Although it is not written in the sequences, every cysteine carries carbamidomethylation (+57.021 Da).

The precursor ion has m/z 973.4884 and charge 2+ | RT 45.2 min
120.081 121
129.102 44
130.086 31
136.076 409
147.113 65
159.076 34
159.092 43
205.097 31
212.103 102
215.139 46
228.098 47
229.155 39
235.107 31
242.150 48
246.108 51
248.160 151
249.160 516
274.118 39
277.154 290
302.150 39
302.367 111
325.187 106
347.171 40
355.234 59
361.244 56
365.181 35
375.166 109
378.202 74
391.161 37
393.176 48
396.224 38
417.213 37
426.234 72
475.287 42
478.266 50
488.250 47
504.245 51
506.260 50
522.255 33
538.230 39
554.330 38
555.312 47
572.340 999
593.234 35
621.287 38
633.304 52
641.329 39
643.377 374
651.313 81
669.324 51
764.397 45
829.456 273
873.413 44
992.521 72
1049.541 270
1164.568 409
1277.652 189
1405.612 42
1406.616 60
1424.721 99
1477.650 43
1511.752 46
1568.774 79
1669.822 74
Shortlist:
* YLTGSFIDGYWAPNITK (99%)
Modified residues: none; Calculated monoisotopic mass: 1944.9622 Da; Precursor mass error: +0.0 ppm; Bonds covered: 15 of 16; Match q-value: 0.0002; Measured neutral mass: 1944.962 Da; Cleavage: one end was not made by the enzyme; Residues the ladder does not order: Y1-L2
What each peak is:
ion	m/z
y(5)	572.340
a(2)	249.160
y(10)	1164.568
immonium Y	136.076
y(6)	643.377
b(2)	277.154
y(7)	829.456
y(9)	1049.541
y(11)	1277.652
y(2)	248.160
immonium F	120.081
internal-PNI	325.187
internal-PN	212.103
y(12)	1424.721
b(6)-H2O	651.313
y(14)	1568.774
b(3)	378.202
y(15)	1669.822
internal-PNIT	426.234
y(8)	992.521
y(1)	147.113
y(3)	361.244
b(6)	669.324
internal-TGS	246.108
b(5)-H2O	504.245
internal-TGSF	393.176
y(5)-NH3	555.312
y(8)-NH3++	488.250
internal-TGS-H2O	228.098
y(13)	1511.752
internal-LT	215.139
b(7)-H2O	764.397
y(1)-H2O	129.102
immonium W	159.092
y(4)	475.287
a(6)	641.329
internal-APNI	396.224
y(5)-H2O	554.330
b(4)-H2O	417.213
internal-TG	159.076
b(5)	522.255
y(1)-NH3	130.086
internal-SF	235.107

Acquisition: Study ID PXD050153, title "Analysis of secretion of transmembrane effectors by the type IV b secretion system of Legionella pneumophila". Organism of origin: Legionella pneumophila. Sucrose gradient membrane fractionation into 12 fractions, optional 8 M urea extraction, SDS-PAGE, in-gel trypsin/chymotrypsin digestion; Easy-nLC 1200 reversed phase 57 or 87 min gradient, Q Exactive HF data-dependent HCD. The proteins had been digested by trypsin. MS/MS fragmentation: HCD.